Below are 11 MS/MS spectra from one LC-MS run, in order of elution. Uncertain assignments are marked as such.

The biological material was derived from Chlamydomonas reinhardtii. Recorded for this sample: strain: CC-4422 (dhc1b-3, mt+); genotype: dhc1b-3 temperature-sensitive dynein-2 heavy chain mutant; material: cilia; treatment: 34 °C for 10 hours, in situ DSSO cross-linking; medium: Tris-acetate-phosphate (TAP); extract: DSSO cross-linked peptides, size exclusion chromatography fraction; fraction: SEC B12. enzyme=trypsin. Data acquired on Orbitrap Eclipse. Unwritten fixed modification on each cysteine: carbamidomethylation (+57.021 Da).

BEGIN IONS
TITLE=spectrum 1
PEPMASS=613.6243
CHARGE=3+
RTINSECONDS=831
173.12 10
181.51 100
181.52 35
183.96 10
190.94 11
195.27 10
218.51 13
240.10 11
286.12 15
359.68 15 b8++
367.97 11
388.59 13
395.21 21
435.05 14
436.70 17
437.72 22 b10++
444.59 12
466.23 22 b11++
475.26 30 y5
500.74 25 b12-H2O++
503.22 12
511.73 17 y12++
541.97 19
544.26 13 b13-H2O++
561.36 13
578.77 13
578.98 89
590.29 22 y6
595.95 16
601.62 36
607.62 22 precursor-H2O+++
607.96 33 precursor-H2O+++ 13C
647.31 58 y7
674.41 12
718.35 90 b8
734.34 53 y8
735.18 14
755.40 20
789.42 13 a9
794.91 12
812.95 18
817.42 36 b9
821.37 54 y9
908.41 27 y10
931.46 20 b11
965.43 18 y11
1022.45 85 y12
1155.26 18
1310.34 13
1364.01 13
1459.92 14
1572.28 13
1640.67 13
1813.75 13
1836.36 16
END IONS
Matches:
#1 SRTATGSGVGGSSSGDTAGAR | 0.90
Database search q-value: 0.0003
Protein: Uncharacterized protein (CHLRE_12g496250v5, A0A2K3D3K0)
Protein's organism: Chlamydomonas reinhardtii
Measured neutral mass: 1837.851 Da

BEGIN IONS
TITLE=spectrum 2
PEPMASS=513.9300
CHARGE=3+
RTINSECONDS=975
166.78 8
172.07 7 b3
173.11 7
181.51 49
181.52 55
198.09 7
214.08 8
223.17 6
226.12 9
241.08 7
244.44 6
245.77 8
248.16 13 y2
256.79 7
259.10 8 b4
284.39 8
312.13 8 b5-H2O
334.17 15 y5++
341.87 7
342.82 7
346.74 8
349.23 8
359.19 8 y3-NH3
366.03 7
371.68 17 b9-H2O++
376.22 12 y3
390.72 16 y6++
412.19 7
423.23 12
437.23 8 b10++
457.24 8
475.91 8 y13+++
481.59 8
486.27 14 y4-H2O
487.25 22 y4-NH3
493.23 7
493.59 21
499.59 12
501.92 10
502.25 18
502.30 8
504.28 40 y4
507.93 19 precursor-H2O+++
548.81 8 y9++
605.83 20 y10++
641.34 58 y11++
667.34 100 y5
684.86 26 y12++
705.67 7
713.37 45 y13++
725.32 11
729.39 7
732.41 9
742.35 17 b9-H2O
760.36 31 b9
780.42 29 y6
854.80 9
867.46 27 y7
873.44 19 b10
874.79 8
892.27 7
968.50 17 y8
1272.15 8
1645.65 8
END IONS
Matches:
#1 GGGSANKTSLYQQTK | 0.99
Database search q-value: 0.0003
Protein: fumarate hydratase (CHLRE_06g254400v5, A8HYA9)
Protein's organism: Chlamydomonas reinhardtii
Measured neutral mass: 1538.768 Da

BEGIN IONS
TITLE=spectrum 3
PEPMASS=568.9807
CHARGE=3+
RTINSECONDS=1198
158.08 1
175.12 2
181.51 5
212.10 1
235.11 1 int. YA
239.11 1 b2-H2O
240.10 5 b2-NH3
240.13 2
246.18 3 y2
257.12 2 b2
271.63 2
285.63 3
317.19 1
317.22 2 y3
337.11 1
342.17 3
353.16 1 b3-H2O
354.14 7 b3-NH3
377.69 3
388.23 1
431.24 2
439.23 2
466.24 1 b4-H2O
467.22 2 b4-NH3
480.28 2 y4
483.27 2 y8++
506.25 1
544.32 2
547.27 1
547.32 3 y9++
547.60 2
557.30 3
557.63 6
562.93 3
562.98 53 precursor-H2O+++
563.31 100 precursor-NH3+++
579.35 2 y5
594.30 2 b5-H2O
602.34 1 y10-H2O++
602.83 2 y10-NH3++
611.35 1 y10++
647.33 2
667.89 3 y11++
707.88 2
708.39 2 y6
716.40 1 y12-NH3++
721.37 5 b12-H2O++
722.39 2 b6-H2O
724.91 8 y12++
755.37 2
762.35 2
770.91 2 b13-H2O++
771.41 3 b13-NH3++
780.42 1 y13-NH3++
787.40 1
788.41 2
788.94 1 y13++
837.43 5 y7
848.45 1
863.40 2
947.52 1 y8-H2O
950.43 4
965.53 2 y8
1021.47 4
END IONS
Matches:
#1 QQNLQKKEEVYAVK | 0.99
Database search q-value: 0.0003
Measured neutral mass: 1703.920 Da

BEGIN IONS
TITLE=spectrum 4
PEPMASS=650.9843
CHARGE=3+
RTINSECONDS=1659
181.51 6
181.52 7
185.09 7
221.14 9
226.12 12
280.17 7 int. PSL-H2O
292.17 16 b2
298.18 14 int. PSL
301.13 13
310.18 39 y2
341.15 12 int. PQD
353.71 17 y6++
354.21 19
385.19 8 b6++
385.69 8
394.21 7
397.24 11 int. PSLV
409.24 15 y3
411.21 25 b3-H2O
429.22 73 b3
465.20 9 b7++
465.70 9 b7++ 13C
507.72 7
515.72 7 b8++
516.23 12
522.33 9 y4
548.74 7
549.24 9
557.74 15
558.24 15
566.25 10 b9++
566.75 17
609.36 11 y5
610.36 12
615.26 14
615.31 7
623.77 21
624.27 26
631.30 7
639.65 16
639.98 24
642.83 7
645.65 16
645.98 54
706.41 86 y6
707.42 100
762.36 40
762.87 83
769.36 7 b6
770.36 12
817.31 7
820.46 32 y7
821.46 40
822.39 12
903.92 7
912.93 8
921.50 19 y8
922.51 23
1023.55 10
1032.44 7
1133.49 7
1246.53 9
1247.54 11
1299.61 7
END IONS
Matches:
#1 KYHPQDCTTNPSLVYK | 0.99
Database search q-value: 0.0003
Protein: Transaldolase (CHLRE_01g032650v5, A0A2K3E6V1)
Protein's organism: Chlamydomonas reinhardtii
Measured neutral mass: 1949.931 Da

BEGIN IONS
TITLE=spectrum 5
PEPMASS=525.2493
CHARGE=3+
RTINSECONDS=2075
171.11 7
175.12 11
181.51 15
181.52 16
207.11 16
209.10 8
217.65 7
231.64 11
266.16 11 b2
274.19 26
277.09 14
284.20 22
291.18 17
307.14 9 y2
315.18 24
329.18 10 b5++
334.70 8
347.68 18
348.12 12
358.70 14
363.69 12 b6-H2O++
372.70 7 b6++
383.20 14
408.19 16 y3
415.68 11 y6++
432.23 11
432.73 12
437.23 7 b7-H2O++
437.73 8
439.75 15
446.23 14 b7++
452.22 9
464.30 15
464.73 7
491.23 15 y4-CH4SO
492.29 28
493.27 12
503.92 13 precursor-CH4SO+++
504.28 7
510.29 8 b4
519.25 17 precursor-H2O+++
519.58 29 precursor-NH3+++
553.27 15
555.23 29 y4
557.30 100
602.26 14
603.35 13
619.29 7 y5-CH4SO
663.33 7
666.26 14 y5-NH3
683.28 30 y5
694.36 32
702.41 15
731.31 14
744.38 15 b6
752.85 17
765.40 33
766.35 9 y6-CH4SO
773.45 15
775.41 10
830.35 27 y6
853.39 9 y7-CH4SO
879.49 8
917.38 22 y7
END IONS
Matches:
#1 HKLMFSFQM(+15.99)TCK | 0.99
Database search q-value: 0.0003
Measured neutral mass: 1572.726 Da

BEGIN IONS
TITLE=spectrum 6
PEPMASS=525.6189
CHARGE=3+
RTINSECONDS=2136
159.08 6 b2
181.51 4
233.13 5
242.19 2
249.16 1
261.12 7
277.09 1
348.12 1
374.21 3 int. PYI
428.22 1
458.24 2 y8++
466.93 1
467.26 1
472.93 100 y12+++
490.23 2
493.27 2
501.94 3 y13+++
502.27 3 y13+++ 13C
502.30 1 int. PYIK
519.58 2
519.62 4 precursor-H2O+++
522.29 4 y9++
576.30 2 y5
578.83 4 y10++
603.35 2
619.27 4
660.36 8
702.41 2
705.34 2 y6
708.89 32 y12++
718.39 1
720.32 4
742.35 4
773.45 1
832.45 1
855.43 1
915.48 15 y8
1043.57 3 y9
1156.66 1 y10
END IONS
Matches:
#1 ASPYIKPLEEQATK | 0.90
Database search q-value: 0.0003
Protein: AAA+ ATPase domain-containing protein (CHLRE_16g685450v5, A0A2K3CUR8)
Protein's organism: Chlamydomonas reinhardtii
Measured neutral mass: 1573.835 Da

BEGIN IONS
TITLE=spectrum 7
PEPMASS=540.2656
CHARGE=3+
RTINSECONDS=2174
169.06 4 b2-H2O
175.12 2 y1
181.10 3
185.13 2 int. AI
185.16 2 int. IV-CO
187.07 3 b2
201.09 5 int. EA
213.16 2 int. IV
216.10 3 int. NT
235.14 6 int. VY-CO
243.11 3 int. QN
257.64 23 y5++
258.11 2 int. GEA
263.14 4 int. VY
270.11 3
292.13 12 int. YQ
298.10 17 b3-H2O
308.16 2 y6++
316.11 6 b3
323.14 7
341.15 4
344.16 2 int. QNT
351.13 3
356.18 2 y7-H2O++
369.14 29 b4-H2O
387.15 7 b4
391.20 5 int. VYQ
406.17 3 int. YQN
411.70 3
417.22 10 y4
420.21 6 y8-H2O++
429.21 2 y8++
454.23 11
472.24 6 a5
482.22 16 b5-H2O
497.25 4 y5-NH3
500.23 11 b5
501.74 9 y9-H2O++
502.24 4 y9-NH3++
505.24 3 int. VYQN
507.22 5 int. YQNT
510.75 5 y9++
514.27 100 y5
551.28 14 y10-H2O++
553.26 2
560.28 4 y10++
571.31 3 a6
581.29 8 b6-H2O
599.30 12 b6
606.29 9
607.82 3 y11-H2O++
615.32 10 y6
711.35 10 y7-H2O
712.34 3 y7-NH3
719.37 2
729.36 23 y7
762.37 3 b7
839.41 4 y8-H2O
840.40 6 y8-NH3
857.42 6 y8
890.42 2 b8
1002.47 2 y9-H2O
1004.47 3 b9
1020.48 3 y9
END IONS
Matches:
#1 EGEAIVYQNTPGGQR | 0.99
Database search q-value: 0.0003
Measured neutral mass: 1617.775 Da

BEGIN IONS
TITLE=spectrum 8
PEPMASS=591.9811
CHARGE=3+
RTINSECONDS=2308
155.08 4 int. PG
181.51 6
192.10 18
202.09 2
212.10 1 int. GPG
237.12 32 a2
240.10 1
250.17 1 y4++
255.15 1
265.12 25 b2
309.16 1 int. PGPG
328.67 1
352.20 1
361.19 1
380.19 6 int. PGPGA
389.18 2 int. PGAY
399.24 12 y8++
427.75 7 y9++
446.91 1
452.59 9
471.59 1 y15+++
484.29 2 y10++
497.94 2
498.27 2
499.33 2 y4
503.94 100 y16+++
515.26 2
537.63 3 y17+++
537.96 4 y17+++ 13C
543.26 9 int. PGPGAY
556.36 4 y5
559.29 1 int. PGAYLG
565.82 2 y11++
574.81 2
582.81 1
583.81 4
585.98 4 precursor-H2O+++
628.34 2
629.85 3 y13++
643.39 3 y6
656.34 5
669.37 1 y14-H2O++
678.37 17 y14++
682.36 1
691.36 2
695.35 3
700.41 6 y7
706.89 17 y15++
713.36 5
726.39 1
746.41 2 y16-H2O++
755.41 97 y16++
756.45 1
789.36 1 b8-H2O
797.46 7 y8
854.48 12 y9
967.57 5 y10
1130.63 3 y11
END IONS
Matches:
#1 YTPGPGAYLGPGSGPVRK | 0.99
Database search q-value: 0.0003
Protein: Uncharacterized protein (CHLRE_09g415650v5, A0A2K3DFZ1)
Protein's organism: Chlamydomonas reinhardtii
Measured neutral mass: 1772.921 Da

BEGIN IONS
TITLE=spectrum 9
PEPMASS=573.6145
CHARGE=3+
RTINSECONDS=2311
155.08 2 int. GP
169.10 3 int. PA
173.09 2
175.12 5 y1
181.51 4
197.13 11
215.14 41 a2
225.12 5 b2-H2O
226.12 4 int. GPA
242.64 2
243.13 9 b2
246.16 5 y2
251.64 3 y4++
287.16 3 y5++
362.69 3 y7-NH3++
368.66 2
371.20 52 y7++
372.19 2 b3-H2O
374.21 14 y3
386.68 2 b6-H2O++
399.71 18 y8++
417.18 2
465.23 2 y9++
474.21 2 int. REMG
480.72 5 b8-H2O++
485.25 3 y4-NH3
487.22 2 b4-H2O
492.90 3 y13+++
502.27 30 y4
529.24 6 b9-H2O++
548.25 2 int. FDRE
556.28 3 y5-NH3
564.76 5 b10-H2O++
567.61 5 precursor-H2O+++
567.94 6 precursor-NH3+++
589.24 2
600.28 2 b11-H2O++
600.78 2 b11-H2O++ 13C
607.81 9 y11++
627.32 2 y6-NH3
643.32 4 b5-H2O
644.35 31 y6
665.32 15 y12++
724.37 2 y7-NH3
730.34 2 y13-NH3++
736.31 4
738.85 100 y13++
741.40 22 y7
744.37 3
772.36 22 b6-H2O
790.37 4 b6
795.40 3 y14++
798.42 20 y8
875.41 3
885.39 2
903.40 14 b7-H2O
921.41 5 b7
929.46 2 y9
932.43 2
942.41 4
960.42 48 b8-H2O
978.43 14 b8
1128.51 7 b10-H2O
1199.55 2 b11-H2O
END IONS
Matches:
#1 EIFDREMGPAAQQAR | 0.99
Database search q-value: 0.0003
Protein: Cilia- and flagella-associated protein 74 (CFAP74, D4P3R7)
Protein's organism: Chlamydomonas reinhardtii
Measured neutral mass: 1717.822 Da

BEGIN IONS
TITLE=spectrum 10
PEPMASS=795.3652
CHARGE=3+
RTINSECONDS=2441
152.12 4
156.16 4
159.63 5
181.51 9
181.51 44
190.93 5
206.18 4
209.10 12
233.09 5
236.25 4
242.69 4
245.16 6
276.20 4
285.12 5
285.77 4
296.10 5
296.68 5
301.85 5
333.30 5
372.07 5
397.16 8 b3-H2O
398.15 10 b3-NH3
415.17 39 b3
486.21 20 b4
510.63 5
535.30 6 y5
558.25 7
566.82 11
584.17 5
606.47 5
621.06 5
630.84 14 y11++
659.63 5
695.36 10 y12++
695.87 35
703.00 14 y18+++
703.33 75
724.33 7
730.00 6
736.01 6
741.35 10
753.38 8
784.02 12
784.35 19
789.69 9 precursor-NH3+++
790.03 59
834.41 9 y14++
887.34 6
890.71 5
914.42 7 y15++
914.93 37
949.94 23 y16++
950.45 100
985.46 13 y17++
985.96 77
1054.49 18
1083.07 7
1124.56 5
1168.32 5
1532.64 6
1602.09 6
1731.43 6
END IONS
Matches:
#1 YNHAACYDEENNRLVVFGGR | 0.90
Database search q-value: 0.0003
Measured neutral mass: 2383.074 Da

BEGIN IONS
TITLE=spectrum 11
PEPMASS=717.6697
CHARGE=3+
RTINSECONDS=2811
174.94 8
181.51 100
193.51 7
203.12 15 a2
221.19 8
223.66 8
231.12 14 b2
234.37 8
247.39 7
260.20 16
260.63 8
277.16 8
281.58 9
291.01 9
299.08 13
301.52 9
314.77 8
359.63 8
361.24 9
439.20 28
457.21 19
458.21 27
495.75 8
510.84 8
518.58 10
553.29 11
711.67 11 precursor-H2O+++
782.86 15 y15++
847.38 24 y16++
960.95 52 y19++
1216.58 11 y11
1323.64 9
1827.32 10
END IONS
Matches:
#1 VMGAVESGGFVHCDLSATGTR | 0.60
Measured neutral mass: 2149.987 Da